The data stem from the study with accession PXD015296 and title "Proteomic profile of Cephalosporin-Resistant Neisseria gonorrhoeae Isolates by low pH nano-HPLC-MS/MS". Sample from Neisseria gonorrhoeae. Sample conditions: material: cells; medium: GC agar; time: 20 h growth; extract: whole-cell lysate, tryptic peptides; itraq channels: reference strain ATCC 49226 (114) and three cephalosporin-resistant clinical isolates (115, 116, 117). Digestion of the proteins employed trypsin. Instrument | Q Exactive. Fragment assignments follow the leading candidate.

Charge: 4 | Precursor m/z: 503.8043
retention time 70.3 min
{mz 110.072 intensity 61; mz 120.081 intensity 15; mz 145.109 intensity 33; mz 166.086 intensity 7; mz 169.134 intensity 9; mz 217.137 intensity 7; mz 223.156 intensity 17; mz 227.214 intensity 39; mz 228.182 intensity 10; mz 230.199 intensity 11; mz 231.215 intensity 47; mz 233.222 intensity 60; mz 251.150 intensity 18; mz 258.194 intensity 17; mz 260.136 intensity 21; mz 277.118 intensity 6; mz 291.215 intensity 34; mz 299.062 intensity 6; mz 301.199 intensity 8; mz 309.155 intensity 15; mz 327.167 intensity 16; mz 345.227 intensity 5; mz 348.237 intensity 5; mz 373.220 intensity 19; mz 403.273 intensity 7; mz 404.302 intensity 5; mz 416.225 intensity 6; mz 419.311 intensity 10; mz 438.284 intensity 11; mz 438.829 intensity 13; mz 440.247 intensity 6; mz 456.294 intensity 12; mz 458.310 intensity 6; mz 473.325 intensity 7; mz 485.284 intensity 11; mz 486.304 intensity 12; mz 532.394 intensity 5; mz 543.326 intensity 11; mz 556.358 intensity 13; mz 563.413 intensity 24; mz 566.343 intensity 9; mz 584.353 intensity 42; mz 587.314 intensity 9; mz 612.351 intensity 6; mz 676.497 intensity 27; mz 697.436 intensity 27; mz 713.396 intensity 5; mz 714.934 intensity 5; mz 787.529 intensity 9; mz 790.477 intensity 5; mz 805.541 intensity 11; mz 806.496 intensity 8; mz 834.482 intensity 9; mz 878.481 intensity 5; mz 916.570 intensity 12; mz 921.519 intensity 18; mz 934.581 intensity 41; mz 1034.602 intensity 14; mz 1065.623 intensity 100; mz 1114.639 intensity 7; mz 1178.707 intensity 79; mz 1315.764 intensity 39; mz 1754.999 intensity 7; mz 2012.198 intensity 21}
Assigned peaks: 110.072 [immonium H]; 145.109 [cleaved tag]; 223.156 [LH-CO internal]; 230.199 [a1]; 251.150 [LH internal]; 258.194 [b1]; 291.215 [y1]; 309.155 [PTQ-H2O internal]; 327.167 [PTQ internal]; 403.273 [y4^2+]; 438.284 [b3-H2O]; 440.247 [PTQL internal]; 456.294 [b3]; 556.358 [a4]; 563.413 [y2]; 566.343 [b4-H2O]; 584.353 [b4]; 676.497 [y3]; 697.436 [b5]; 714.934 [y9^2+]; 787.529 [y4-H2O]; 805.541 [y4]; 916.570 [y5-H2O]; 934.581 [y5]; 1065.623 [y6]; 1178.707 [y7]; 1315.764 [y8]; 1754.999 [y12]; 2012.198 [p]
Suggested sequence: (+144.10)-LPTQLHLMEEIK(+144.10)K(+144.10)
Probability: 99%
Could also be: none close
Modified residues: an iTRAQ 4-plex tag on the N-terminus, an iTRAQ 4-plex tag on K12 and an iTRAQ 4-plex tag on K13 | Chemical formula: C83[13C]9H158N21[15N]3O23S | Monoisotopic mass: 2011.1865 Da | Mass error: +0.8 ppm | Precursor neutral mass: 2011.188 Da | Order taken from the database: P2-T3